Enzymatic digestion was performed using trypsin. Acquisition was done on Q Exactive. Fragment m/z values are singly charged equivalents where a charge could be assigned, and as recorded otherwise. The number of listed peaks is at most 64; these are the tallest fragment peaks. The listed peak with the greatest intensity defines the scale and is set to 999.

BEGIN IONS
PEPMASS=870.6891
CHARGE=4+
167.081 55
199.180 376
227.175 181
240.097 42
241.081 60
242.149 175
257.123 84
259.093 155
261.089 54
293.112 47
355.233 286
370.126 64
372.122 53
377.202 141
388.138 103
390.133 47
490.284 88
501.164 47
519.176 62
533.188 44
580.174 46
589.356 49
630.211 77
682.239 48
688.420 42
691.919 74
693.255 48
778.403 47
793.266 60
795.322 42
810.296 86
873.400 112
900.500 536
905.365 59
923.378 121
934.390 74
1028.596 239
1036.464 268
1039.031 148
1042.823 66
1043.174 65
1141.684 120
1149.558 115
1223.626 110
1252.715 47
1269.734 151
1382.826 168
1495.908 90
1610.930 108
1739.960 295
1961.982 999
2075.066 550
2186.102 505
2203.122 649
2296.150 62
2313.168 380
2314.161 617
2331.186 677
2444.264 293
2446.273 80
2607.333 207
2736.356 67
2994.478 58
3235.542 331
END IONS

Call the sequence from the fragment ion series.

The precursor at m/z 870.6891, charge 4+, has a neutral mass of 3478.727 Da.

y series, C-terminal residue first, counted from water plus a proton (19.018):
y ion 377.202: +358.184 = residues left unassigned
y ion 490.284: +113.082 = L/I
y ion 589.356: +99.072 = V
y ion 688.420: +99.064 = V
y ion 900.500: +212.080 = a gap, perhaps D + P
y ion 1028.596: +128.096 = K
y ion 1141.684: +113.088 = L/I
y ion 1269.734: +128.050 = Q
y ion 1382.826: +113.092 = L/I
y ion 1495.908: +113.082 = L/I
y ion 1610.930: +115.022 = D
y ion 1739.960: +129.030 = E
y ion 1961.982: +222.022 = C(+119.00)
y ion 2075.066: +113.084 = L/I
y ion 2203.122: +128.056 = Q
y ion 2331.186: +128.064 = Q
y ion 2444.264: +113.078 = L/I
y ion 2607.333: +163.069 = Y
y ion 2736.356: +129.023 = E
Between the last y ion and the whole peptide (MH+): 743.38 = residues left unassigned

Starting from a proton (1.007), the b series reads from the N-terminus:
b2 227.175: +226.168 = a gap consistent with L/I + L/I
b3 355.233: +128.058 = Q
b ion 873.400: +518.167 = residues left unassigned
b ion 1036.464: +163.064 = Y
b ion 1149.558: +113.094 = L/I

Given the precursor mass, the b ion at 355.233 and the y ion at 2736.356 break bonds that are 389.15 apart: residues left unassigned

Result: <gap 226.168>Q<gap 389.15>EYLQQLC[Cysteinyl]EDLLQLK<gap 212.080>VVL<gap 358.184>, incomplete where a mass is shown. L = Leu or Ile.

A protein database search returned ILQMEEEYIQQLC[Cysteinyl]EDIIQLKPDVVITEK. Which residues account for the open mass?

226.168: IL, 226.168 by calculation
389.15: MEE, 389.126 by calculation
212.080: PD, 212.080 by calculation
358.184: TEK, 358.185 by calculation
Total: 3478.729 Da calculated, 3478.727 Da from the precursor.

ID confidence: good, 90%
Peak assignments:
199.180: a2
227.175: b2
241.081: int EE-H2O
242.149: int LQ
257.123: int QQ
259.093: int EE
261.089: int ME
293.112: int EY
355.233: b3
372.122: int MEE-H2O
377.202: y3
390.133: int MEE
490.284: y4
519.176: int MEEE
580.174: int LC[Cysteinyl]ED
589.356: y5
688.420: y6
691.919: y12++
873.400: b7
900.500: y8
1028.596: y9
1036.464: b8
1141.684: y10
1149.558: b9
1252.715: y11-NH3
1269.734: y11
1382.826: y12
1495.908: y13
1610.930: y14
1739.960: y15
1961.982: y16
2075.066: y17
2186.102: y18-NH3
2203.122: y18
2313.168: y19-H2O
2314.161: y19-NH3
2331.186: y19
2444.264: y20
2607.333: y21
2736.356: y22
2994.478: y24
3235.542: y26-H2O